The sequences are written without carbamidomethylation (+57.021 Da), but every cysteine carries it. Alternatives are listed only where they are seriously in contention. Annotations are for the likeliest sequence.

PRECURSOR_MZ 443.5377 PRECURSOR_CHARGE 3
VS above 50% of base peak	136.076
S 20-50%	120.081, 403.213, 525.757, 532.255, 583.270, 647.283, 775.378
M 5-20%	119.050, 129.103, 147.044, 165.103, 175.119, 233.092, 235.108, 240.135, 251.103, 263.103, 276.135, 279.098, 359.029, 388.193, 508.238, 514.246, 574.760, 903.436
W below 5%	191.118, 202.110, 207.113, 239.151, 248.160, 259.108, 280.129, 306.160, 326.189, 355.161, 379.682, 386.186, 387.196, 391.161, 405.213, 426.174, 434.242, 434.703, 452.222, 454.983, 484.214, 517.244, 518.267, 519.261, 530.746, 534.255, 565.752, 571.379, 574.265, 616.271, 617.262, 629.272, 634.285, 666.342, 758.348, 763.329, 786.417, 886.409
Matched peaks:
- 175.119: y1
- 306.160: y2
- 403.213: y3
- 202.110: y3^2
- 532.255: y4
- 647.283: y5
- 775.378: y6
- 388.193: y6^2
- 903.436: y7
- 452.222: y7^2
- 525.757: y8^2
- 583.270: y9^2
- 279.098: b2
- 386.186: y3-17
- 514.246: y4-18
- 629.272: y5-18
- 758.348: y6-17
- 379.682: y6-17^2
- 886.409: y7-17
- 517.244: y8-17^2
- 574.265: y9-18^2
- 574.760: y9-17^2
- 251.103: a2
- 235.108: internal-DF-28
- 263.103: internal-DF
- 276.135: internal-FQ
- 391.161: internal-DFQ
- 519.261: internal-DFQK
- 120.081: imm(F)
- 136.076: imm(Y)
Likeliest peptide: YDFQKDEPMR (confident)
Modifications: none; Elemental formula: C58H85N15O19S; Calculated monoisotopic mass: 1327.5867 Da; Precursor error: +3.4 ppm; Share of listed intensity explained: 78%; Backbone bonds with an ion: 9 of 9; Protein: Long-chain fatty acid transport protein 6 (SLC27A6, Q9Y2P4); Protein positions: 398-407; Taxon: Homo sapiens; Observed mass: 1327.591 Da

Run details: Sample from Homo sapiens. Peptides were produced with trypsin as the protease. Precursor fragmentation: HCD.